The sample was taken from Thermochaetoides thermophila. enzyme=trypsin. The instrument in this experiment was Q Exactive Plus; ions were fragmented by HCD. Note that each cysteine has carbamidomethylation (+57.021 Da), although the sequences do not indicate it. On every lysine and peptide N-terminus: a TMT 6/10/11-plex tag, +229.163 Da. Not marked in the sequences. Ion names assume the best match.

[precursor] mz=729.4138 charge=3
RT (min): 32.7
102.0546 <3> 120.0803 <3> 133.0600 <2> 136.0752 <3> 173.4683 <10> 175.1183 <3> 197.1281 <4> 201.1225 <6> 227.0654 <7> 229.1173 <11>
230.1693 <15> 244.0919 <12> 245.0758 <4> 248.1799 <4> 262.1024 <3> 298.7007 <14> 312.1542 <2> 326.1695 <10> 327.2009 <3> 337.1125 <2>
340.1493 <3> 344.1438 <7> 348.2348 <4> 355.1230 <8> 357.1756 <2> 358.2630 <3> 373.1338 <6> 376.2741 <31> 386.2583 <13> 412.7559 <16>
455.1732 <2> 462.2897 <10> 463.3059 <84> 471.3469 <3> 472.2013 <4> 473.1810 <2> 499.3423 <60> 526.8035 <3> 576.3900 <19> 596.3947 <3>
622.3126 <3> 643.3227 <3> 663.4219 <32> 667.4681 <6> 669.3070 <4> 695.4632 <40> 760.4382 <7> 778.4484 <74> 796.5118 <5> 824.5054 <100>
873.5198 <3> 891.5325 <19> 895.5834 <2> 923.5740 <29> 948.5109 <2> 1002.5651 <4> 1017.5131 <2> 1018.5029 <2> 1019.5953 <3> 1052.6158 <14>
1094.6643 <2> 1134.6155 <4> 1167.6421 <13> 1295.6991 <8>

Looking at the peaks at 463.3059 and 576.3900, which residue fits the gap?
A gap of 113.0841 fits leucine or isoleucine (L/I), residue mass 113.0841.

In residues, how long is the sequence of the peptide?
16 amino acid residues.

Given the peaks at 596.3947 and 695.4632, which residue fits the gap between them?
The gap is 99.0685, which matches valine (V), residue mass 99.0684.

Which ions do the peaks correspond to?
mz,ion
376.27,y1 +K
463.31,y2 +S
576.39,y3 +L
663.42,y4 +S
778.45,y5 +D
891.53,y6 +I
1019.60,y7 +Q
1134.62,y8 +D
386.26,b2 +GV
499.34,b3 +L
596.39,b4 +P
695.46,b5 +V
824.51,b6 +E
923.57,b7 +V
1052.62,b8 +E
1167.64,b9 +D
1295.70,b10 +Q
760.44,y5-H2O
873.52,y6-H2O
1002.57,y7-NH3
358.26,a2
471.35,a3
667.47,a5
796.51,a6
895.58,a7
197.13,internal-PV
201.12,internal-SL
227.07,internal-ED-H2O
229.12,internal-VE
244.09,internal-DQ
245.08,internal-ED
326.17,internal-PVE
344.14,internal-VED
355.12,internal-EDQ-H2O
357.18,internal-DQI
373.13,internal-EDQ
472.20,internal-VEDQ
669.31,internal-PVEVED
102.05,immonium E
230.17,tag ion

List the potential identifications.
GVLPVEVEDQIDSLSK, probability 0.99

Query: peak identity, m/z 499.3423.
m/z 499.3423 is due to b3, that is, the first 3 residues (GVL), charge 1+.

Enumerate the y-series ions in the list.
y1, y2, y3, y4, y5, y6, y7 and y8.

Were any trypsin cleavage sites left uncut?
No missed cleavages.